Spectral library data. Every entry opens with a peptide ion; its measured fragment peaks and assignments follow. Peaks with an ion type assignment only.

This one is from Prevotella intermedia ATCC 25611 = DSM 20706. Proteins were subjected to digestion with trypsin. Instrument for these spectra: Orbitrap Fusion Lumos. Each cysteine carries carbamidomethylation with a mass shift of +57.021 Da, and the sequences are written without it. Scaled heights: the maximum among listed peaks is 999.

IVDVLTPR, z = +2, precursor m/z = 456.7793
	86.10: 855 = Imm-L/I
	175.12: 109 = y1+
	185.16: 828 = a2+
	213.16: 318 = b2+
	255.15: 113 = y2-NH3+
	328.19: 180 = b3+
	486.30: 155 = y4+
	585.37: 316 = y5+
	700.40: 999 = y6+
	799.47: 195 = y7+
How sure: high

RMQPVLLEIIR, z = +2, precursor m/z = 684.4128
	102.05: 67 = Imm-E
	112.09: 61 = Imm-R-NH3
	157.11: 101 = y1-H2O+
	158.09: 59 = y1-NH3+
	175.12: 523 = y1+
	197.13: 122 = int(PV)
	271.12: 76 = b2-NH3+
	271.18: 108 = y2-NH3+
	288.20: 62 = y2+
	401.29: 155 = y3+
	416.21: 83 = b3+
	419.75: 65 = b7++
	675.41: 53 = parent-H2O++
	675.90: 999 = parent-NH3++
	708.39: 55 = b6-NH3+
	725.41: 121 = b6+
	756.50: 53 = y6+
	838.49: 76 = b7+
	939.55: 74 = a8+
	950.51: 75 = b8-NH3+
	952.62: 236 = y8+
	967.54: 361 = b8+
	1165.71: 114 = a10+
	1193.71: 149 = b10+
	1211.71: 160 = y10+
How sure: high

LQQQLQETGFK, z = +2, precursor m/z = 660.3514
	101.07: 202 = Imm-Q
	120.08: 105 = Imm-F
	129.10: 472 = y1-H2O+
	130.09: 122 = y1-NH3+
	147.11: 243 = y1+
	214.15: 101 = a2+
	225.12: 426 = b2-NH3+
	240.10: 276 = int(QE-H2O)
	242.15: 999 = b2+
	257.12: 259 = int(QQ)
	258.11: 72 = int(QE)
	294.18: 100 = y2+
	351.20: 267 = y3+
	352.20: 74 = b3-H2O+
	353.18: 189 = b3-NH3+
	370.21: 279 = b3+
	452.25: 496 = y4+
	480.26: 59 = b4-H2O+
	481.24: 130 = b4-NH3+
	498.27: 82 = b4+
	530.77: 279 = y9-H2O++
	563.28: 86 = y5-H2O+
	581.29: 392 = y5+
	594.80: 209 = y10-H2O++
	595.31: 241 = y10-H2O++ isotope
	691.34: 94 = y6-H2O+
	692.33: 266 = y6-NH3+
	709.35: 438 = y6+
	822.43: 567 = y7+
	932.48: 89 = y8-H2O+
	933.47: 202 = y8-NH3+
	950.49: 345 = y8+
	1060.54: 150 = y9-H2O+
	1061.53: 541 = y9-NH3+
	1078.55: 632 = y9+
	1189.59: 206 = y10-NH3+
How sure: high

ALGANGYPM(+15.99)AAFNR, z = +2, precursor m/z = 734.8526
	101.07: 49 = int(GA-CO)
	120.08: 119 = Imm-F
	129.07: 40 = int(GA)
	136.08: 211 = Imm-Y
	157.13: 225 = a2+
	172.07: 32 = int(NG)
	175.12: 81 = y1+
	185.13: 164 = b2+
	242.15: 293 = b3+
	243.11: 68 = int(GAN)
	285.19: 71 = a4+
	289.16: 54 = y2+
	300.13: 65 = int(GANG)
	313.19: 42 = b4+
	335.13: 49 = int(NGY)
	387.17: 32 = int(PM(+15.99)AA)
	410.20: 99 = b5-NH3+
	411.70: 190 = y7++
	436.23: 74 = y3+
	467.22: 80 = b6-NH3+
	493.23: 32 = y8++
	507.27: 93 = y4+
	578.30: 88 = y5+
	630.29: 31 = b7-NH3+
	725.34: 51 = y6+
	758.39: 999 = y7-CH4SO+
	805.37: 30 = y7-NH3+
	822.39: 924 = y7+
	921.46: 86 = y8-CH4SO+
	978.48: 218 = y9-CH4SO+
	985.45: 78 = y8+
	1042.48: 145 = y9+
	1092.52: 208 = y10-CH4SO+
	1156.52: 121 = y10+
	1163.56: 31 = y11-CH4SO+
	1220.58: 134 = y12-CH4SO+
	1267.55: 32 = y12-NH3+
	1284.58: 66 = y12+
How sure: high

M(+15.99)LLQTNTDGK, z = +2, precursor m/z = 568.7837
	84.08: 84 = Imm-K-NH3
	86.10: 159 = Imm-L/I
	129.10: 430 = y1-H2O+
	130.09: 52 = y1-NH3+
	147.11: 116 = y1+
	186.12: 70 = y2-H2O+
	197.13: 119 = b2-CH4SO+
	204.13: 306 = y2+
	230.11: 35 = int(QT)
	233.13: 999 = a2+
	242.15: 36 = int(LQ)
	261.13: 371 = b2+
	310.21: 131 = b3-CH4SO+
	319.16: 98 = y3+
	346.21: 33 = a3+
	374.21: 301 = b3+
	420.21: 109 = y4+
	432.17: 51 = int(TNTD)
	534.25: 144 = y5+
	536.79: 59 = parent-CH4SO++
	617.29: 40 = y6-H2O+
	618.28: 44 = y6-NH3+
	635.30: 395 = y6+
	745.35: 92 = y7-H2O+
	746.33: 299 = y7-NH3+
	763.36: 376 = y7+
	858.43: 92 = y8-H2O+
	876.44: 538 = y8+
	989.52: 99 = y9+
How sure: high